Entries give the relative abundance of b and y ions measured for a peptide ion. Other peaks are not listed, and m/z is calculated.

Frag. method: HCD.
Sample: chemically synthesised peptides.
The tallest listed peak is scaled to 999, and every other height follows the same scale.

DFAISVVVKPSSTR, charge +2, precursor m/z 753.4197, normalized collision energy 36
175.119 70 y1
263.103 999 b2
276.167 20 y2
334.140 819 b3
437.261 40 y8(2+)
447.224 70 b4
450.231 20 y4
486.795 40 y9(2+)
530.311 50 y10(2+)
534.256 50 b5
547.283 519 y5
586.854 40 y11(2+)
622.372 30 y12(2+)
633.324 20 b6
675.378 340 y6
732.393 10 b7
774.447 470 y7
873.515 569 y8
972.584 260 y9
1059.616 849 y10
1172.700 140 y11
1243.737 60 y12

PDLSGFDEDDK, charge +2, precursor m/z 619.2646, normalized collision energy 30
147.113 200 y1
213.087 999 b2
262.140 200 y2
326.171 280 b3
377.167 110 y3
413.203 120 b4
470.225 40 b5
506.209 120 y4
621.236 100 y5
768.305 70 y6
825.326 400 y7
912.358 689 y8
976.389 70 b9
1025.442 490 y9
1140.469 440 y10

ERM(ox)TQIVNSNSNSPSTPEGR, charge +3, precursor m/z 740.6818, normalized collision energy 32
175.119 20 y1
229.622 30 y4(2+)
232.140 110 y2
331.650 50 b5(2+)
361.183 10 y3
372.188 220 y7(2+)
388.192 60 b6(2+)
415.704 70 y8(2+)
437.726 30 b7(2+)
458.236 500 y4
494.748 30 b8(2+)
534.234 10 b4
538.264 40 b9(2+)
559.283 100 y5
638.801 60 b11(2+)
646.315 150 y6
662.293 210 b5
723.334 70 y14(2+)
739.339 90 b13(2+)
743.368 999 y7
775.377 390 b6
830.400 290 y8
874.445 340 b7
944.443 190 y9
988.488 130 b8
1031.475 150 y10
1075.520 50 b9
1145.518 70 y11
1189.563 60 b10
1232.550 50 y12
1346.593 60 y13
1390.638 10 b12
1477.670 10 b13

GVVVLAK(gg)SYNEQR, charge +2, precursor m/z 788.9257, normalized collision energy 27
157.097 90 b2
175.119 140 y1
256.166 759 b3
303.178 140 y2
355.234 519 b4
432.220 100 y3
468.318 240 b5
519.752 90 y7(2+)
539.355 150 b6
546.263 230 y4
555.270 160 y8(2+)
611.812 300 y9(2+)
661.347 210 y10(2+)
709.326 280 y5
710.881 130 y11(2+)
760.415 40 y12(2+)
781.493 200 b7
796.358 859 y6
868.525 40 b8
1031.588 30 b9
1038.496 609 y7
1109.533 999 y8
1222.617 759 y9
1274.674 30 b11
1321.686 210 y10
1402.733 20 b12